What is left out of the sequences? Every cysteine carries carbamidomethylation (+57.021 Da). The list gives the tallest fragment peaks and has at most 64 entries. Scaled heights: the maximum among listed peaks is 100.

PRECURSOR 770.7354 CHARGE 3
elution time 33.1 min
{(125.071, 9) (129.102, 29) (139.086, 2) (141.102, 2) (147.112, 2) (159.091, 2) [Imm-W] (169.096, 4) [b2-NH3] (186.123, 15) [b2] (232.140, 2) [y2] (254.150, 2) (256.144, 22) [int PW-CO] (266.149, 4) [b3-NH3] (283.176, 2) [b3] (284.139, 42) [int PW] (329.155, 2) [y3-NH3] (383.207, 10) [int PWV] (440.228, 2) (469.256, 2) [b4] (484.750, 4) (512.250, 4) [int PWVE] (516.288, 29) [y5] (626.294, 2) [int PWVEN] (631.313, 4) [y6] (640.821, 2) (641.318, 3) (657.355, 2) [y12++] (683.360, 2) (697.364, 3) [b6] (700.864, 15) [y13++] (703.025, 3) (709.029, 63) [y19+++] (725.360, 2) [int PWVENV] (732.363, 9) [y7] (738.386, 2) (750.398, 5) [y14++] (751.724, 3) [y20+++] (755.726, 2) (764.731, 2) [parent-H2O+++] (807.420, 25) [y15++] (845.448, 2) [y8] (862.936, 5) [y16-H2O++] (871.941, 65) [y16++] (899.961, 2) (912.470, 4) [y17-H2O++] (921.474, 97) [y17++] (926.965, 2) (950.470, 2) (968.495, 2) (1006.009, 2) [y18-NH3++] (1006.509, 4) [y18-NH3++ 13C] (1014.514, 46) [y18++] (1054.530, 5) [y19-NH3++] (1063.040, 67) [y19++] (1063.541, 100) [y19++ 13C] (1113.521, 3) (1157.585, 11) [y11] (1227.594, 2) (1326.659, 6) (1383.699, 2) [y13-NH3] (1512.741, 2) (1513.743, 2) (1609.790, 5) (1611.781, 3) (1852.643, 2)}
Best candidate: GKPWVENVSRPNTITDGLNGR
P(correct): 99%
Mods: none | Molecular formula: C99H160N32O32 | Precursor error: -1.4 ppm | Observed mass: 2309.184 Da | Order not fixed by the main ion series: P11-T13, G17-N19, G20-R21

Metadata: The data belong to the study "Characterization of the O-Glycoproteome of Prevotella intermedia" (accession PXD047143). Organism(s): Prevotella intermedia ATCC 25611 = DSM 20706. Digested with trypsin. Mass spectrometer used: Orbitrap Fusion Lumos.